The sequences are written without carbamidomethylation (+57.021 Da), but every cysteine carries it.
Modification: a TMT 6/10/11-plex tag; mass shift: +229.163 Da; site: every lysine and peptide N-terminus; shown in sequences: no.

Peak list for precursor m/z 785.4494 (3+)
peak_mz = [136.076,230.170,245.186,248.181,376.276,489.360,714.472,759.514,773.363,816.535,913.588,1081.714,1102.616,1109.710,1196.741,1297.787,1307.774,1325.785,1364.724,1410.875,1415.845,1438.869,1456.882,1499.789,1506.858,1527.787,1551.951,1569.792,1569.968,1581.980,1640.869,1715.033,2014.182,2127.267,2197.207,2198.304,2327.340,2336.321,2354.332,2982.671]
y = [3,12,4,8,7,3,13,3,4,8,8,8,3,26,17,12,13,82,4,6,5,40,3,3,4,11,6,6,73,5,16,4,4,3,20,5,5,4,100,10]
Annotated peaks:
y1 +K: 376.28
y4 +PIQ: 714.47
y9: 1581.98
b5: 773.36
b8 +KFS: 1364.72
b9 +Y: 1527.79
b10 +L: 1640.87
a9: 1499.79
prec: 2354.33
imm. Y: 136.08
whole tag: 230.17
Candidate: EGNQDKFSYLPIQK (confidence 90%)
Modifications: only the fixed ones; Intensity explained: 31%; Backbone bonds with an ion: 5 of 13; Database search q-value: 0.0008; Protein's organism: Homo sapiens; Measured neutral mass: 2353.326 Da; Order not shown by the fragments: E1-D5, K6-S8, P11-Q13

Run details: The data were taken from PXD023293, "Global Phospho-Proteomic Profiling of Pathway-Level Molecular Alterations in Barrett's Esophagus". The sample comes from Homo sapiens. Experimental condition: material: esophageal biopsy; multiplexed: Barrett's esophagus, paired adjacent normal and non-Barrett's control biopsies. Digested with trypsin. Mass spectrometer: Q Exactive HF-X. Peaks come from MaxQuant's processed lists, in which most multiply charged fragments are given as 1+.